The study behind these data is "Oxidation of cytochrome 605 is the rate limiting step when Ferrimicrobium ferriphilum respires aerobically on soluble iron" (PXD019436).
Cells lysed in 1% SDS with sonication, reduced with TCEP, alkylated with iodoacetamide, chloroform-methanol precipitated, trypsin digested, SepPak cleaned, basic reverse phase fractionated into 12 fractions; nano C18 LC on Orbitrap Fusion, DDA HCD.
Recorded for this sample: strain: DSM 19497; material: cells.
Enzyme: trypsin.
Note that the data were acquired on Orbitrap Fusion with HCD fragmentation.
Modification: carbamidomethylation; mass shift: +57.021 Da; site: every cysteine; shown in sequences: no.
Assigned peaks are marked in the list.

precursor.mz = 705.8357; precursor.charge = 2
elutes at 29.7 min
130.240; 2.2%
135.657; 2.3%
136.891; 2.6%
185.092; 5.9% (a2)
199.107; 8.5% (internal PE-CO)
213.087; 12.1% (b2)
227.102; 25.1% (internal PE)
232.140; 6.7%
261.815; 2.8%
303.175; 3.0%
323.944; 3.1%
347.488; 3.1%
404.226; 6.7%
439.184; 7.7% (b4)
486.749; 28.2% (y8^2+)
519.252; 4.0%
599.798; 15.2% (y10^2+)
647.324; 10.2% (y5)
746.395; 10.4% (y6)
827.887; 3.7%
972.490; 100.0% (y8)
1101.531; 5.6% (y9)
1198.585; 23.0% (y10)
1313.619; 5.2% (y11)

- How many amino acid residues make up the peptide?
  A total of 12 residues.

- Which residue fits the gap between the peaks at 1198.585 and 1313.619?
  Difference 115.034, in line with aspartate (D) (residue mass 115.027).

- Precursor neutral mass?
  Applying (m/z − 1.00728) × 2 yields 1409.657 Da.

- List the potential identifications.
  1. PDPEPEVSWQAR (99%)

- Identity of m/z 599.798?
  Ion: y10^2+. m/z: 599.798. Corresponds to the last 10 residues (PEPEVSWQAR), charge 2+.